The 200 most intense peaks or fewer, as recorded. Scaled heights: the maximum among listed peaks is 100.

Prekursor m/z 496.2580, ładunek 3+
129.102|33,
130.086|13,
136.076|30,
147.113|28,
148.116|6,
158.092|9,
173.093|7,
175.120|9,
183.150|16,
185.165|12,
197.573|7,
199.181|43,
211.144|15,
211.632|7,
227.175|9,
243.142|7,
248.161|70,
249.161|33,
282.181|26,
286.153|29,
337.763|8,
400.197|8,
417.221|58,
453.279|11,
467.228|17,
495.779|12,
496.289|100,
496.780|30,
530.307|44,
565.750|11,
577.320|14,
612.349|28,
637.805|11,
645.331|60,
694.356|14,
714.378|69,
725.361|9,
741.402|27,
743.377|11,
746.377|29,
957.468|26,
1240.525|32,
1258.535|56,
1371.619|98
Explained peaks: 175.120 y1, 417.221 y3, 530.307 y4, 645.331 y5, 746.377 y6, 637.805 y10²⁺, 694.356 y11²⁺, 612.349 b5, 741.402 b6, 957.468 b8, 158.092 y1-NH3, 286.153 y2-NH3, 400.197 y3-NH3, 185.165 a2
Top hit: VIRENETDINQR, 99%
Mods: none; Precursor mass error: -0.9 ppm; From protein: Conserved oligomeric Golgi complex subunit 1 (LOC113503349, A0A7E5WK17); Protein positions: 751-762; Stretches of unproven order: R3-N5, N10-Q11

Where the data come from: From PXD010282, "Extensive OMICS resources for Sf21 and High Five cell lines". Species in the dataset: Spodoptera frugiperda and Trichoplusia ni. Sample details: strain: High Five; material: cells; extract: tryptic peptides, high pH reversed-phase prefractionated; method: MaxQuant Andromeda peak list, HCD FTMS. Proteolysis was carried out with trypsin. Charge deconvolution was applied to those fragments whose charge was readable.